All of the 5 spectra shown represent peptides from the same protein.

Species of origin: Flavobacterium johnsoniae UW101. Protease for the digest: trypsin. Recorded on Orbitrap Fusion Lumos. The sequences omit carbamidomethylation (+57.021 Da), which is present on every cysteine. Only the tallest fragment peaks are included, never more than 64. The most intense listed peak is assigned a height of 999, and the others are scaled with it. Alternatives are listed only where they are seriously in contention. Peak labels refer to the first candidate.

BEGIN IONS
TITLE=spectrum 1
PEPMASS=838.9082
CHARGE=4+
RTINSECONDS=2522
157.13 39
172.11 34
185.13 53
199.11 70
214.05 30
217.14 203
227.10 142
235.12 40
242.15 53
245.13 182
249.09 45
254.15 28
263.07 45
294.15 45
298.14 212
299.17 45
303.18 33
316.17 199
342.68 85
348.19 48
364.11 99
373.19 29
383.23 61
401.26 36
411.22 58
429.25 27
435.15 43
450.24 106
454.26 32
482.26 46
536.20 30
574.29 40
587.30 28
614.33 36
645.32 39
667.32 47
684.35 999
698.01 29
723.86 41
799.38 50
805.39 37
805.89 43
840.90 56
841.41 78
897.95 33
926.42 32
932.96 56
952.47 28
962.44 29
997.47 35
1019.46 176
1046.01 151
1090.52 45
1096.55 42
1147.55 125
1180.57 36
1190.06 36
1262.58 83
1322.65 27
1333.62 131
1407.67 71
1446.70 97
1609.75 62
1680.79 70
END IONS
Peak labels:
mz,ion
303.18,y3
450.24,y4
587.30,y5
294.15,y5^2+
684.35,y6
342.68,y6^2+
799.38,y7
962.44,y8
1019.46,y9
1147.55,y10
574.29,y10^2+
1262.58,y11
1333.62,y12
1446.70,y13
723.86,y13^2+
1609.75,y14
805.39,y14^2+
1680.79,y15
840.90,y15^2+
932.96,y17^2+
1046.01,y19^2+
245.13,b2
316.17,b3
429.25,b4
614.33,b6
1090.52,b10
1180.57,y22-H2O^2+
217.14,a2
401.26,a4
157.13,internal-LA-CO
185.13,internal-LA
199.11,internal-TP
227.10,internal-PE
235.12,internal-PH
242.15,internal-LQ
249.09,internal-TM[+15.9949]
263.07,internal-M[+15.9949]D
298.14,internal-PEA
299.17,internal-LQG
348.19,internal-IAY
364.11,internal-TM[+15.9949]D
411.22,internal-PEAI
435.15,internal-TM[+15.9949]DA
482.26,internal-PEAIA
645.32,internal-PEAIAY
805.89,y14^2+ iso1
841.41,y15^2+ iso1
ID: MLALQGITM[+15.9949]DATPEAIAYLADKGYDPHFGAR [very high]

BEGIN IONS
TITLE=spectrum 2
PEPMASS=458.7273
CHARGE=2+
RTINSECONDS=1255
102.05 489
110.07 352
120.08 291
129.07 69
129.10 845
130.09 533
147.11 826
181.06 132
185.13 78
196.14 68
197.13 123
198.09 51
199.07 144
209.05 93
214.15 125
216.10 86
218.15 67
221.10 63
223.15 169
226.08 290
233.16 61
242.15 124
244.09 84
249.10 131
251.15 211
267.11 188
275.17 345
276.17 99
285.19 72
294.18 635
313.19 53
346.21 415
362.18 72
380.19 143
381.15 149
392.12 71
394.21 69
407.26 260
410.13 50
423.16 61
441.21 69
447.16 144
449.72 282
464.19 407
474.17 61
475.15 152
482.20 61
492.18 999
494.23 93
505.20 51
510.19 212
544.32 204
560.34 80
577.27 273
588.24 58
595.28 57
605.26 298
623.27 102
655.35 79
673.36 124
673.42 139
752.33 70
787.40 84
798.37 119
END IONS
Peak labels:
mz,ion
147.11,y1
294.18,y2
407.26,y3
544.32,y4
673.36,y5
787.40,y6
394.21,y6^2+
244.09,b2
510.19,b4
623.27,b5
129.10,y1-H2O
130.09,y1-NH3
276.17,y2-H2O
655.35,y5-H2O
226.08,b2-H2O
492.18,b4-H2O
605.26,b5-H2O
752.33,b6-H2O
102.05,a1
216.10,a2
482.20,a4
595.28,a5
449.72,prec-H2O^2+
223.15,internal-HI-CO
249.10,internal-EH-H2O
251.15,internal-HI
267.11,internal-EH
362.18,internal-EHI-H2O
380.19,internal-EHI
381.15,internal-NEH
494.23,internal-NEHI
110.07,immonium H
120.08,immonium F
ID: ENEHIFK [very high]

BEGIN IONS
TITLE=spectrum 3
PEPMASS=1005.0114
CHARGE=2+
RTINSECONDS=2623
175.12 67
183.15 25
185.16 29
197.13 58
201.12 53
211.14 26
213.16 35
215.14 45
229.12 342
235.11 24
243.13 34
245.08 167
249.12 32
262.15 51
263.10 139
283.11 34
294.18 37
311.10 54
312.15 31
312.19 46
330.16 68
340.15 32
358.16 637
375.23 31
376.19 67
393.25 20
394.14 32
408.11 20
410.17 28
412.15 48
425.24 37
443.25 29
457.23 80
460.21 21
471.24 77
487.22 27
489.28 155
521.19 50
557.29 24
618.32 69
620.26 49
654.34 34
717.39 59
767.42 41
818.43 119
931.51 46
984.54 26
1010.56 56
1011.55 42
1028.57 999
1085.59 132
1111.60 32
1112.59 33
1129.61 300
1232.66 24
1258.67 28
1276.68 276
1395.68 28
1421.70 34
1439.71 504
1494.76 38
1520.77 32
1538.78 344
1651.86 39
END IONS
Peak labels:
mz,ion
175.12,y1
262.15,y2
375.23,y3
489.28,y4
618.32,y5
717.39,y6
818.43,y7
931.51,y8
1028.57,y9
1129.61,y10
1276.68,y11
1439.71,y12
1538.78,y13
1651.86,y14
229.12,b2
358.16,b3
471.24,b4
1010.56,y9-H2O
1011.55,y9-NH3
1111.60,y10-H2O
1112.59,y10-NH3
1258.67,y11-H2O
1421.70,y12-H2O
340.15,b3-H2O
201.12,a2
330.16,a3
443.25,a4
183.15,internal-PL-CO
185.16,internal-IV-CO
197.13,internal-LT-H2O
211.14,internal-PL
213.16,internal-IV
215.14,internal-LT
235.11,internal-VM[+31.9898]-CO
243.13,internal-EI
245.08,internal-DE
249.12,internal-FT
263.10,internal-VM[+31.9898]
283.11,internal-M[+31.9898]F-CO
294.18,internal-TPL-H2O
311.10,internal-M[+31.9898]F
312.19,internal-TPL
376.19,internal-IVM[+31.9898]
394.14,internal-M[+31.9898]FT-H2O
410.17,internal-VM[+31.9898]F
412.15,internal-M[+31.9898]FT
457.23,internal-DEIV
654.34,internal-PLTVEN
ID: IDEIVM[+31.9898]FTPLTVENISR [high]

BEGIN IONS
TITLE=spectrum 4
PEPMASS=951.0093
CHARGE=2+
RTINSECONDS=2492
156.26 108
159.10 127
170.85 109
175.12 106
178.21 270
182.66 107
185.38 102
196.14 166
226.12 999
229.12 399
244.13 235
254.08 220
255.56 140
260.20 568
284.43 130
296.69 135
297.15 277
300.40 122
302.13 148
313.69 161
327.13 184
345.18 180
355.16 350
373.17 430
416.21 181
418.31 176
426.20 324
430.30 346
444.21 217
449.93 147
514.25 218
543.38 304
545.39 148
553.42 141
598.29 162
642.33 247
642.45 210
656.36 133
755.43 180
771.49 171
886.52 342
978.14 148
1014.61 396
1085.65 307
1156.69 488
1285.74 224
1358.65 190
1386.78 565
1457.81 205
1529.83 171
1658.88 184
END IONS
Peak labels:
mz,ion
260.20,y2
430.30,y4
543.38,y5
642.45,y6
771.49,y7
886.52,y8
1014.61,y9
1085.65,y10
1156.69,y11
1285.74,y12
1386.78,y13
1457.81,y14
244.13,b3
373.17,b4
444.21,b5
226.12,b3-H2O
355.16,b4-H2O
426.20,b5-H2O
345.18,a4
416.21,a5
229.12,internal-VE
302.13,internal-ATE
ID: GSVEAATEAAKN[+0.9840]EVLGLLK [very high]

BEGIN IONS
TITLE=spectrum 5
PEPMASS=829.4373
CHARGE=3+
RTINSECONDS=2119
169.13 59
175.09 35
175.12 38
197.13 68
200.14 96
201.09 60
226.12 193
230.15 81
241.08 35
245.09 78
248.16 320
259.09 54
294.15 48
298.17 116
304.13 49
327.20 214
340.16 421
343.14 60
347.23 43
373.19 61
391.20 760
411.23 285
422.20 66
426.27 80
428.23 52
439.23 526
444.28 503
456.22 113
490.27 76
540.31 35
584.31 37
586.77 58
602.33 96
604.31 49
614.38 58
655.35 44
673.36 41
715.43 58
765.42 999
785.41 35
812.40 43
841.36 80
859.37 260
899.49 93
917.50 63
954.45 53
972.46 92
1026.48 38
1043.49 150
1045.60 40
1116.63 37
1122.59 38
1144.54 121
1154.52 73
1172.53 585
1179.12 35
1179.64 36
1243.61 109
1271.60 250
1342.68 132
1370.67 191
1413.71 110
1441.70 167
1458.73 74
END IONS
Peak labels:
mz,ion
248.16,y2
347.23,y3
444.28,y4
614.38,y6
715.43,y7
917.50,y8
1045.60,y9
1116.63,y10
1179.12,y21^2+
259.09,b2
859.37,b7
972.46,b8
1043.49,b9
1172.53,b10
586.77,b10^2+
1271.60,b11
1370.67,b12
1441.70,b13
785.41,b14^2+
230.15,y2-H2O
426.27,y4-H2O
899.49,y8-H2O
241.08,b2-H2O
841.36,b7-H2O
954.45,b8-H2O
1154.52,b10-H2O
1144.54,a10
1243.61,a11
1342.68,a12
1413.71,a13
298.17,internal-PVT
ID: EEVTREDIAEVVAKW[+15.9949]TGIPVTK [high]

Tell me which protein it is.
Chaperone protein ClpB (clpB, A5FED1).

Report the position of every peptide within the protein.
ENEHIFK (30-36), EEVTREDIAEVVAKWTGIPVTK (527-548), GSVEAATEAAKNEVLGLLK (732-750), IDEIVMFTPLTVENISR (761-777), MLALQGITMDATPEAIAYLADKGYDPHFGAR (789-819).

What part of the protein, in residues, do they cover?
Residue count: 96 covered of 867 total (11%).